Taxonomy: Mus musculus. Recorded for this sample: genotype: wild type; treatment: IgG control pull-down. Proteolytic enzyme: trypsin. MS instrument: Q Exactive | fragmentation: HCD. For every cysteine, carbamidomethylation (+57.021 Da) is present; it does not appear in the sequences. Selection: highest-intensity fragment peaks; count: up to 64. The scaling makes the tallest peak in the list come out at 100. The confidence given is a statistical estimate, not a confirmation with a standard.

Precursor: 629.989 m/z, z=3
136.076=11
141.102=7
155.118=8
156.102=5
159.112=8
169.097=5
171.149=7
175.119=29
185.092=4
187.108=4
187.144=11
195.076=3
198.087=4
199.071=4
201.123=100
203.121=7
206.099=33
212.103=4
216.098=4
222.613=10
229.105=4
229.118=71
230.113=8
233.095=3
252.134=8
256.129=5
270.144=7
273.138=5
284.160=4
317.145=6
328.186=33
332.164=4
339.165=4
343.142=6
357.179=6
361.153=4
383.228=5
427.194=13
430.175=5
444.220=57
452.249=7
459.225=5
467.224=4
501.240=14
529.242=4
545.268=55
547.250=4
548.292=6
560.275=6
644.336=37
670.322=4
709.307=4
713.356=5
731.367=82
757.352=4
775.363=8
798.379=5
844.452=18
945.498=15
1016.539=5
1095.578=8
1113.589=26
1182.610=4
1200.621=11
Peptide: DIVMTQSPATLSVTPGDR
Estimated probability: 0.99
Other contenders: -
PTMs: none; Backbone bonds with an ion: 14 of 17; Precursor neutral mass: 1886.945 Da; Stretches of unproven order: D1-I2, P15-D17
Assigned peaks:
m/z 201.123: a2
m/z 731.367: y7
m/z 229.118: b2
m/z 444.220: y4
m/z 545.268: y5
m/z 644.336: y6
m/z 328.186: b3
m/z 175.119: y1
m/z 1113.589: y11
m/z 844.452: y8
m/z 945.498: y9
m/z 427.194: y4-NH3
m/z 1200.621: y12
m/z 222.613: y4^2
m/z 230.113: int(TQ)
m/z 252.134: int(PAT-H2O)
m/z 775.363: b7
m/z 1095.578: y11-H2O
m/z 159.112: int(SV-CO)
m/z 141.102: int(PA-CO)
m/z 270.144: int(PAT)
m/z 357.179: y7-H2O^2
m/z 317.145: int(TQS)
m/z 548.292: y11-H2O^2
m/z 560.275: b5
m/z 343.142: int(MTQ-H2O)
m/z 1016.539: y10
m/z 459.225: b4
m/z 273.138: y5^2
m/z 256.129: int(SPA)
m/z 169.097: int(PA)
m/z 383.228: int(PATL)
m/z 713.356: y7-H2O
m/z 187.108: int(SV)
m/z 185.092: int(SP)
m/z 757.352: b7-H2O
m/z 670.322: b6-H2O
m/z 198.087: int(QS-H2O)
m/z 216.098: int(QS)
m/z 212.103: int(TQ-H2O)
m/z 1182.610: y12-H2O
m/z 332.164: int(VMT)
m/z 361.153: int(MTQ)
m/z 233.095: int(MT)